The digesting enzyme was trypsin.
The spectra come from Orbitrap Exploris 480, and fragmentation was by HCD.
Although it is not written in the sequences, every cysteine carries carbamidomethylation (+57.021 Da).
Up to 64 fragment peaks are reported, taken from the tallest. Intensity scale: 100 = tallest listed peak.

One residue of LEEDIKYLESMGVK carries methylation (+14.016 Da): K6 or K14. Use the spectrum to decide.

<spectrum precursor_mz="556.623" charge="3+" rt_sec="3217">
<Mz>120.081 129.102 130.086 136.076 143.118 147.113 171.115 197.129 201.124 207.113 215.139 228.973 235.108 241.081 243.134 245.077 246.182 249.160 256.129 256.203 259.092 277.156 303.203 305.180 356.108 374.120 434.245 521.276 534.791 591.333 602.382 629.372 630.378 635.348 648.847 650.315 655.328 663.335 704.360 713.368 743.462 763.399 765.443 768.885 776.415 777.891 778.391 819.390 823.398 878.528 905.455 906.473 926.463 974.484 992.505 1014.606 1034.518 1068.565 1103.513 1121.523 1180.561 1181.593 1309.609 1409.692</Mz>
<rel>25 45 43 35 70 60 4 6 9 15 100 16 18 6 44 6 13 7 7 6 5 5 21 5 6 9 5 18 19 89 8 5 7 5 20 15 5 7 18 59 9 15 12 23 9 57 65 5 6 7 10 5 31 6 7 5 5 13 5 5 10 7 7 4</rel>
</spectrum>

LEEDIK[Methyl]YLESMGVK, with K6 as the site. Looking at y_1 at 147.113, y_3 at 303.203 and y_8 at 926.463, the match is with K6, not with K14.

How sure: strong, 90%
Peak labels:
mz,ion
215.139,a_2
591.333,y_10^2
778.391,y_13^2 iso1
147.113,y_1
713.368,y_12^2
777.891,y_13^2
129.102,y_1-18
243.134,b_2
130.086,y_1-17
136.076,imm Y
926.463,y_8
768.885,y_13-18^2
303.203,y_3
648.847,y_11^2
534.791,y_9^2
521.276,y_5
704.360,y_12-18^2
650.315,y_6
763.399,y_7
1068.565,y_9
246.182,y_2
905.455,b_7
374.120,internal-EED
249.160,internal-YL-28
356.108,internal-EED-18
241.081,internal-EE-18
256.203,internal-IK[Methyl]
245.077,internal-ED
277.156,internal-YL
434.245,y_4
259.092,internal-EE